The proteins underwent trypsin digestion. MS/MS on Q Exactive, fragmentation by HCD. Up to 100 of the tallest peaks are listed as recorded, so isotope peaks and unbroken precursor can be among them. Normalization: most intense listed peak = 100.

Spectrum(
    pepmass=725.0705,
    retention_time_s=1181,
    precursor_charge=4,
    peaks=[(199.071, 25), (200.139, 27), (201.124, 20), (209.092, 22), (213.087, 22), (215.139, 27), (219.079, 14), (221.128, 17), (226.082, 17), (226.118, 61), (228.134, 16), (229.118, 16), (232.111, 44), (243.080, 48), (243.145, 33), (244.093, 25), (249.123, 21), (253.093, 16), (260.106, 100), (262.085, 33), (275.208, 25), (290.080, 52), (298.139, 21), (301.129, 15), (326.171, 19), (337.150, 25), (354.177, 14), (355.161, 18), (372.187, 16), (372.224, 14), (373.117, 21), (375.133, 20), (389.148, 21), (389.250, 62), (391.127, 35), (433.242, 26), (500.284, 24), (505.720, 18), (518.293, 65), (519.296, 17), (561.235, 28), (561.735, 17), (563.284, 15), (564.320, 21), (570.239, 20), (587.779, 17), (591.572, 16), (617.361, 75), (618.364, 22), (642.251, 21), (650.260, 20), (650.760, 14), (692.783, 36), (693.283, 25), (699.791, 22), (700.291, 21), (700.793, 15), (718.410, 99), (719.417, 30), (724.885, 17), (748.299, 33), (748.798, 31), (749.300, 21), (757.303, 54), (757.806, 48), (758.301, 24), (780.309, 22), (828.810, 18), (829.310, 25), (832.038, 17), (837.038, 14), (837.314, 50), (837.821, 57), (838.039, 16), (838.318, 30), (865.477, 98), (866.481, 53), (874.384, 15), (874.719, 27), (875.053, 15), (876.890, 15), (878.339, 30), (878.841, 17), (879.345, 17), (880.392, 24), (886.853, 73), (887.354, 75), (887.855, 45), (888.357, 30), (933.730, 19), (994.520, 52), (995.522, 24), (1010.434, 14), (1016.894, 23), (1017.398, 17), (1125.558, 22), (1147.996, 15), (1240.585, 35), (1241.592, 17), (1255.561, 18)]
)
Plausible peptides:
1. VC[Carbamidomethyl]ETLENHYHDMQDMEFTVENKK - 99%
Modified residues: carbamidomethylation on C2; Theoretical neutral mass: 2896.2466 Da; Precursor error: +2.2 ppm; Share of listed intensity explained: 50%; Cleavages seen: 13 of 22; Observed mass: 2896.253 Da
Labelled peaks:
b2+: 260.106
y6+: 718.410
y7+: 865.477
b14++ 13C: 887.354
y5+: 617.361
b14++: 886.853
y4+: 518.293
y3+: 389.250
y7+ 13C: 866.481
y8+: 994.520
b14++ 13C2: 887.855
a2+: 232.111
internal C[Carbamidomethyl]ET: 391.127
y10+: 1240.585
b14++ 13C3: 888.357
b14-NH3++: 878.339
y6+ 13C: 719.417
y7++: 433.242
y2+: 275.208
y8+ 13C: 995.522
y4-H2O+: 500.284
b16++: 1016.894
b11++: 699.791
y9+: 1125.558
y5+ 13C: 618.364
b3+: 389.148
b11++ 13C: 700.291
internal C[Carbamidomethyl]ET-H2O: 373.117
internal DMQ: 375.133
b14-NH3++ 13C: 878.841
b16++ 13C: 1017.398
y4+ 13C: 519.296
b14-NH3++ 13C2: 879.345
y10+ 13C: 1241.592
b14+++: 591.572
internal ENK: 372.187
y18++: 1147.996
b11++ 13C2: 700.793
y9++: 563.284
internal ENK-H2O: 354.177
y3-NH3+: 372.224
y20+++: 837.038